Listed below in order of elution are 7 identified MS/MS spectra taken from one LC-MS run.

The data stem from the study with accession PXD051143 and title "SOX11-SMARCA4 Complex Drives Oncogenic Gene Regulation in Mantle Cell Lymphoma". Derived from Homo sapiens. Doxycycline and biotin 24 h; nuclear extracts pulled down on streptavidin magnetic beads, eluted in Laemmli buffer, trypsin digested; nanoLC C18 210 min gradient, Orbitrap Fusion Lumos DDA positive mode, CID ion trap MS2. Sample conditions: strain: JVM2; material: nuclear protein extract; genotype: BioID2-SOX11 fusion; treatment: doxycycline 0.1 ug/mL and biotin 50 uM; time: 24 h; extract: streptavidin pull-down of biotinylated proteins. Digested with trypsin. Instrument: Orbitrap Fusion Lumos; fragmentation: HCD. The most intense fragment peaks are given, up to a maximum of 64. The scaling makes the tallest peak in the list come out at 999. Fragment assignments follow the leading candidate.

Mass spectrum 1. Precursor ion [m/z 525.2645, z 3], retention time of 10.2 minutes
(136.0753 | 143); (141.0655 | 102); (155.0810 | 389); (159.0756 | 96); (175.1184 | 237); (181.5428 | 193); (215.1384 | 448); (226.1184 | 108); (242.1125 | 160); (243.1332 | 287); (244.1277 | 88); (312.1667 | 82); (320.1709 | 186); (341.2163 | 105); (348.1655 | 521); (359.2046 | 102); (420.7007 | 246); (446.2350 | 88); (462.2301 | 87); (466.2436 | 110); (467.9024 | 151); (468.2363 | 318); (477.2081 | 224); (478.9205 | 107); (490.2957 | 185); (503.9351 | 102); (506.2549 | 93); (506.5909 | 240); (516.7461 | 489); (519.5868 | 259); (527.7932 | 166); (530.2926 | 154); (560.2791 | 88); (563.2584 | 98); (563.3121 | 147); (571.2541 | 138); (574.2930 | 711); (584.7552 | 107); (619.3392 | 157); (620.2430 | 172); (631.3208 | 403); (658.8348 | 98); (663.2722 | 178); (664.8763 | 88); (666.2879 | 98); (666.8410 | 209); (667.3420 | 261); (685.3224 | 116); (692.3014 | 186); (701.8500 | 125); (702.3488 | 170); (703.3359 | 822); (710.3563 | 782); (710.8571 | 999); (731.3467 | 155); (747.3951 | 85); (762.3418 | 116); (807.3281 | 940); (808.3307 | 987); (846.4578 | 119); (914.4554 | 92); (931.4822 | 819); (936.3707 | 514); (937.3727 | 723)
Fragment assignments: 175.1184: y1; 490.2957: y4; 619.3392: y5; 747.3951: y6; 931.4822: y8; 466.2436: y8 2+; 530.2926: y9 2+; 631.3208: y11 2+; 666.8410: y12 2+; 710.3563: y13 2+; 506.2549: y14 3+; 155.0810: b2; 242.1125: b3; 914.4554: y8-NH3; 584.7552: b12-NH3 2+; 519.5868: p-NH3 3+; 667.3420: y12 2+ isotope; 710.8571: y13 2+ isotope
Ranking: {"GPSASDKPSQETLTR": "99%"}
Cleavages seen: 10 of 14
Looks chimeric with: IEDEEC(cam)VR (2+, m/z 525.23): 243.1332: b2; 563.2584: y4; 692.3014: y5; 807.3281: y6; 936.3707: y7

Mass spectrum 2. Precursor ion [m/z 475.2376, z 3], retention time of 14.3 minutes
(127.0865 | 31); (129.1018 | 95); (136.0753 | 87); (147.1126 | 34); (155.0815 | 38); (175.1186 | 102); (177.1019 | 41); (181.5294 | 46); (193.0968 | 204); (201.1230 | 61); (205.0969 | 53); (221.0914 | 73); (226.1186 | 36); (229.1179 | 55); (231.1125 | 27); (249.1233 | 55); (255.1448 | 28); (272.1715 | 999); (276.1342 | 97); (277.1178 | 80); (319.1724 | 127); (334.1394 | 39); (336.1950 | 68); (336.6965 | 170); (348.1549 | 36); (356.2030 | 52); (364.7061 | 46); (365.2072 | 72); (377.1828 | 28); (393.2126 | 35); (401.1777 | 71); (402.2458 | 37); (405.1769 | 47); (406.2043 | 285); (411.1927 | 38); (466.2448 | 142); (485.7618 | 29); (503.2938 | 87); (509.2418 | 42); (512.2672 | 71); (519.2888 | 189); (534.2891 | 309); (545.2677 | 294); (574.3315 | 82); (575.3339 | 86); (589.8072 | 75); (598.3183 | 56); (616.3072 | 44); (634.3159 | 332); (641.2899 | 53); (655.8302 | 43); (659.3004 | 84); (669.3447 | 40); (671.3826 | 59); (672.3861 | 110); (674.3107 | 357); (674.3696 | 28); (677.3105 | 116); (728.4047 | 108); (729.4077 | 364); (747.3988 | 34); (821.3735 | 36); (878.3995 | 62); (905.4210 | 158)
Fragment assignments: 175.1186: y1; 319.1724: y3; 406.2043: y4; 519.2888: y5; 634.3159: y6; 747.3988: y7; 677.3105: b7; 905.4210: b9; 616.3072: y6-H2O; 659.3004: b7-H2O
Ranking: {"SKESGSTLDLSGSR": "90%"}
Cleavages seen: 6 of 13
Looks chimeric with: AGFEASDPR (2+, m/z 475.22): 272.1715: y2; 276.1342: b3; 405.1769: b4; 545.2677: y5; 674.3107: y6; 821.3735: y7; 878.3995: y8

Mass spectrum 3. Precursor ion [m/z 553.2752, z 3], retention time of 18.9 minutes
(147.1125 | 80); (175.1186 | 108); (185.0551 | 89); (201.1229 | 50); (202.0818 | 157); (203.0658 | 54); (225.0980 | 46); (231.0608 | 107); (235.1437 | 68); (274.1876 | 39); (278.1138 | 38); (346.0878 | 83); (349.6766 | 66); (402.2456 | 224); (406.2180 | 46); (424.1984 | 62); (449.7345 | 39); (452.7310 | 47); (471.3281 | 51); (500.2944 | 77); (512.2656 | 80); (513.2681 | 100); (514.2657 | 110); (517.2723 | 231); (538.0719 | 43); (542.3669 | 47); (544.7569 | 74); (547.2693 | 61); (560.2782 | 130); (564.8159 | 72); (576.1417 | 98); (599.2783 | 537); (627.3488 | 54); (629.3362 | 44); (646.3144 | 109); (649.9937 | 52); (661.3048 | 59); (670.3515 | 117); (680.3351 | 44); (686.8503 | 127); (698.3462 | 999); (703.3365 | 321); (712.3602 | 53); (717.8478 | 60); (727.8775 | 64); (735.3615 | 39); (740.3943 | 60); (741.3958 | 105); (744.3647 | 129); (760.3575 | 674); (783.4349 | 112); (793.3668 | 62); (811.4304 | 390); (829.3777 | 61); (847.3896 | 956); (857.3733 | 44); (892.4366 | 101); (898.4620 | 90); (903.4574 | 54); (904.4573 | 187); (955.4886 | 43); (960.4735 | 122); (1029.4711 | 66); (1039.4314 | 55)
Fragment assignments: 175.1186: y1; 274.1876: y2; 402.2456: y4; 517.2723: y5; 646.3144: y6; 703.3365: y7; 760.3575: y8; 847.3896: y9; 424.1984: y9 2+; 960.4735: y10; 599.2783: b5; 698.3462: b6; 349.6766: b6 2+; 811.4304: b7; 406.2180: b7 2+; 898.4620: b8; 449.7345: b8 2+; 955.4886: b9; 829.3777: y9-H2O; 680.3351: b6-H2O; 670.3515: a6; 783.4349: a7; 547.2693: p-H2O 3+; 201.1229: internal LS; 202.0818: internal SGG
Ranking: {"ERSPEVLSGGEDGAVR": "99%"}
Cleavages seen: 10 of 15

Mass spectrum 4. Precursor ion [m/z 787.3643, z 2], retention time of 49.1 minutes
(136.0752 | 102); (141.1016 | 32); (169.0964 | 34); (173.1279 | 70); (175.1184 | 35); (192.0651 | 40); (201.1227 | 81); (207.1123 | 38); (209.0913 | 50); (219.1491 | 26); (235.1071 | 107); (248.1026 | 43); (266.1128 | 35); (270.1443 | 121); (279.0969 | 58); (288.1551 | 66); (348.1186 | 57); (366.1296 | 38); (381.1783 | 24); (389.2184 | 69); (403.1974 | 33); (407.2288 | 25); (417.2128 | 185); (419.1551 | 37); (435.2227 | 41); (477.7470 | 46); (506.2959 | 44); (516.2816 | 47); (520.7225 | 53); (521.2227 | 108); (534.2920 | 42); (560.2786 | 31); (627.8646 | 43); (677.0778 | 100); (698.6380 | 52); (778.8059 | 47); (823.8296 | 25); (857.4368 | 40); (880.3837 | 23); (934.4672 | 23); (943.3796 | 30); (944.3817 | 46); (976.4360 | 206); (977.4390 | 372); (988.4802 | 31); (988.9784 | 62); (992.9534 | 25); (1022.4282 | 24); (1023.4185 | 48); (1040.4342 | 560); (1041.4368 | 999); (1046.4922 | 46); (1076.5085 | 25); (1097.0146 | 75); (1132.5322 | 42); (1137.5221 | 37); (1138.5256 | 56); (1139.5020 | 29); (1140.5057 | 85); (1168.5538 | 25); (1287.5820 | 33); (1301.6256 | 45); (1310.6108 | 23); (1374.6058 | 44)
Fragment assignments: 381.1783: y3; 943.3796: y8; 1040.4342: y9; 520.7225: y9 2+; 1139.5020: y10; 201.1227: b2; 288.1551: b3; 435.2227: b4; 534.2920: b5; 976.4360: y9-CH4SO; 1022.4282: y9-H2O; 270.1443: b3-H2O; 417.2128: b4-H2O; 516.2816: b5-H2O; 1046.4922: b10-H2O; 173.1279: a2; 407.2288: a4; 506.2959: a5
Ranking: {"SLSFVPGNDFEM(ox)SK": "90%"}
Cleavages seen: 6 of 13

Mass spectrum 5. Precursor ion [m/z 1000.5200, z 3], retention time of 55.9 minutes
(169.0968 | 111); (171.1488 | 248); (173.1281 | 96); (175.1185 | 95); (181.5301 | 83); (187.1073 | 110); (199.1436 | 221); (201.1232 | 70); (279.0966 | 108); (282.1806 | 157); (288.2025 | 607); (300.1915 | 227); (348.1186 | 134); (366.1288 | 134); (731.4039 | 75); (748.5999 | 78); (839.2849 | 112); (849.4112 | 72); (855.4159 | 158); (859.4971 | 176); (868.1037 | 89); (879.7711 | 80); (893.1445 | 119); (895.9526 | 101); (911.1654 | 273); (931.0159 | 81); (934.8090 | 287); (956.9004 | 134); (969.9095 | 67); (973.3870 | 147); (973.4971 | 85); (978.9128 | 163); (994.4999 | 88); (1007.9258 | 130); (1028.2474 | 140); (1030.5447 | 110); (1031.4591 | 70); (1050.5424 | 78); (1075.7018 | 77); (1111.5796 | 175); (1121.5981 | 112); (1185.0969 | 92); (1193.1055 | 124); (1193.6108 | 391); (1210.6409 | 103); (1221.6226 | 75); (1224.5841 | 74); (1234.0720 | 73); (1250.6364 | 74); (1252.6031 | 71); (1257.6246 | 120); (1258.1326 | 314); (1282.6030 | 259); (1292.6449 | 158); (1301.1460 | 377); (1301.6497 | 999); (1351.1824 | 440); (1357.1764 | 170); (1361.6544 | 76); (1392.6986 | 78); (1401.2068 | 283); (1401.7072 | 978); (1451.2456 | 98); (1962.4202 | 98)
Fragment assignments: 175.1185: y1; 288.2025: y2; 731.4039: y6; 859.4971: y7; 1121.5981: y9; 1250.6364: y10; 973.4971: y16 2+; 1111.5796: y18 2+; 1193.1055: y19 2+; 1257.6246: y20 2+; 1301.1460: y21 2+; 1401.2068: y23 2+; 199.1436: b2; 300.1915: b3; 1210.6409: b10; 1361.6544: y11-NH3; 1292.6449: y21-NH3 2+; 1392.6986: y23-NH3 2+; 282.1806: b3-H2O; 1193.6108: b10-NH3; 171.1488: a2; 1258.1326: y20 2+ isotope; 1301.6497: y21 2+ isotope
Ranking: {"VVTVSEYYLRPVSQQEFDKNTLDLR": "99%"}
Cleavages seen: 14 of 24

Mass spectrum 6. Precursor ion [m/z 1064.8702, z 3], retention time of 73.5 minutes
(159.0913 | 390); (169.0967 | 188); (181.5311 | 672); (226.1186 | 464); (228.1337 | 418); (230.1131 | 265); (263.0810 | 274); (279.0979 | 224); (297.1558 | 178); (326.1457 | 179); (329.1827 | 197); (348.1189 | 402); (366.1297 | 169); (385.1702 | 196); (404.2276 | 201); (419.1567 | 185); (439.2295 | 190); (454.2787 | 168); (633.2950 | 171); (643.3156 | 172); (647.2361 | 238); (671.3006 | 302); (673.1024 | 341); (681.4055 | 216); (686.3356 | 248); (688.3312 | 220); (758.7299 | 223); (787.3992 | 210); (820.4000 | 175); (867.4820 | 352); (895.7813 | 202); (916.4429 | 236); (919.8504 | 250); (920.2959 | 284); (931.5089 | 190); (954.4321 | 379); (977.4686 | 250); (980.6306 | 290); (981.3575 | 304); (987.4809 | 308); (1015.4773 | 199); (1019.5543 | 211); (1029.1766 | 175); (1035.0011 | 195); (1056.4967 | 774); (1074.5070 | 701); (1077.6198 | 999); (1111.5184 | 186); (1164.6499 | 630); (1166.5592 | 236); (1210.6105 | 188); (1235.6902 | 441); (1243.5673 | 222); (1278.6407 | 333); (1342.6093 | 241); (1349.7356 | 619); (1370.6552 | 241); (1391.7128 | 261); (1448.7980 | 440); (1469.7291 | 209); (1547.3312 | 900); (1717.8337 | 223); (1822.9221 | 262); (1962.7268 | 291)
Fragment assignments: 454.2787: y4; 681.4055: y6; 867.4820: y7; 1077.6198: y9; 1164.6499: y10; 1235.6902: y11; 1349.7356: y12; 1448.7980: y13; 1822.9221: y17; 688.3312: b6; 787.3992: b7; 916.4429: b8; 987.4809: b9; 1074.5070: b10; 1370.6552: b13; 671.3006: b6-NH3; 1056.4967: b10-H2O; 297.1558: internal PQA; 385.1702: internal EASP; 159.0913: Imm-W
Ranking: {"FPSNLEVEASPQASSAEVNASPLWNLAHVK": "90%"}
Cleavages seen: 14 of 29

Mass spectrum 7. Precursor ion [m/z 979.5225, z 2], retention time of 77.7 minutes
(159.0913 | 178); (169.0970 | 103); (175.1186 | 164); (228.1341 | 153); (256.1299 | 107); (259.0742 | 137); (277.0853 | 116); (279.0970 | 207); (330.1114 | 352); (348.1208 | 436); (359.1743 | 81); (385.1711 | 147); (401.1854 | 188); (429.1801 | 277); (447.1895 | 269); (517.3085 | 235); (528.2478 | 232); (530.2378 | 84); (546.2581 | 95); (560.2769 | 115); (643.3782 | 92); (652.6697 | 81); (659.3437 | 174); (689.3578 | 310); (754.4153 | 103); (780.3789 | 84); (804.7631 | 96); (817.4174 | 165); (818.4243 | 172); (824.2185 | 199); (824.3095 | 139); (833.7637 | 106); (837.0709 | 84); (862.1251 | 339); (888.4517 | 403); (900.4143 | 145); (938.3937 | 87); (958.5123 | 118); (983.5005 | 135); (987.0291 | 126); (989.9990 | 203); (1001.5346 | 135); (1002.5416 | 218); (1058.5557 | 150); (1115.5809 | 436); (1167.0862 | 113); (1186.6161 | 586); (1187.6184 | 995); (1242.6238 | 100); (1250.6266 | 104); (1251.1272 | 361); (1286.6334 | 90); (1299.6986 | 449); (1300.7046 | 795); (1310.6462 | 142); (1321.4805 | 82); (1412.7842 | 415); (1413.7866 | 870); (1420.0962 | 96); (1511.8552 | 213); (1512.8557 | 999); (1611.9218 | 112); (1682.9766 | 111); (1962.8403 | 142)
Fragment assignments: 175.1186: y1; 517.3085: y5; 689.3578: y7; 817.4174: y8; 888.4517: y9; 1001.5346: y10; 1115.5809: y11; 1186.6161: y12; 1299.6986: y13; 1412.7842: y14; 1511.8552: y15; 277.0853: b2; 348.1208: b3; 447.1895: b4; 546.2581: b5; 659.3437: b6; 259.0742: b2-H2O; 330.1114: b3-H2O; 429.1801: b4-H2O; 528.2478: b5-H2O; 754.4153: b7-H2O; 818.4243: y8 isotope
Ranking: {"EM(ox)AVVLLANLAQGDSLAAR": "99%"}
Cleavages seen: 13 of 18